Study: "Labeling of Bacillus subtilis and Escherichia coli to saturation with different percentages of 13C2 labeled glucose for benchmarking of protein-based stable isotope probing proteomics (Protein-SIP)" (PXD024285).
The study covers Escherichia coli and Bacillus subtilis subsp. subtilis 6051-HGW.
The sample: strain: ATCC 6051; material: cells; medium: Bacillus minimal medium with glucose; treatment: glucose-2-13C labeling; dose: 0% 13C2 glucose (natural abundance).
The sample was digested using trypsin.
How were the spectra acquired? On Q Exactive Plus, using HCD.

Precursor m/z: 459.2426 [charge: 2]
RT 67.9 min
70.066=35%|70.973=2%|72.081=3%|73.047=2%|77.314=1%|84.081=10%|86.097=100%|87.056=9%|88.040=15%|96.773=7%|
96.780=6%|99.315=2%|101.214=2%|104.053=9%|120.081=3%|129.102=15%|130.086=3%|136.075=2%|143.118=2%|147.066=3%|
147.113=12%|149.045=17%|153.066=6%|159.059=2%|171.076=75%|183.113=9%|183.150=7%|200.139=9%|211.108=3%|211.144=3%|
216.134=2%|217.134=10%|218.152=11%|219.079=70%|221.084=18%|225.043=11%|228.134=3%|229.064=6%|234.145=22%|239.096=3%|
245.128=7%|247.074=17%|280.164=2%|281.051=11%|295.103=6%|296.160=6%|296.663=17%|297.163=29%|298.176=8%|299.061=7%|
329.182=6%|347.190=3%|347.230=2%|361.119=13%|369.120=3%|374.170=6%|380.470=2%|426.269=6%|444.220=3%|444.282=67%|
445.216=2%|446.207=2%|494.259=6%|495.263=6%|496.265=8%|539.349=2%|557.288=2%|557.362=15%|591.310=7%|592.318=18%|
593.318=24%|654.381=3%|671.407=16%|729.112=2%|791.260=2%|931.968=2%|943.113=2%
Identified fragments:
147.11	y1
234.15	y2
347.23	y3
444.28	y4
557.36	y5
671.41	y6
247.07	b2
361.12	b3
129.10	y1-H2O
130.09	y1-NH3
216.13	y2-H2O
426.27	y4-H2O
654.38	y6-NH3
229.06	b2-H2O
88.04	a1
219.08	a2
183.15	int. LP-CO
200.14	int. NL-CO
211.14	int. LP
228.13	int. NL
280.16	int. PLS-H2O
298.18	int. PLS
70.07	immonium P
84.08	immonium K-NH3
86.10	immonium L/I
87.06	immonium N
104.05	immonium M
Proposed sequence: DMNLPLSK, 99%
Mods: none
Precursor mass error: +2.0 ppm
Cleavages seen: 6 of 7
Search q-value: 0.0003
Protein: Putative dipeptidase YtjP (ytjP, O34944)
Location: 133-140
Taxon: Bacillus subtilis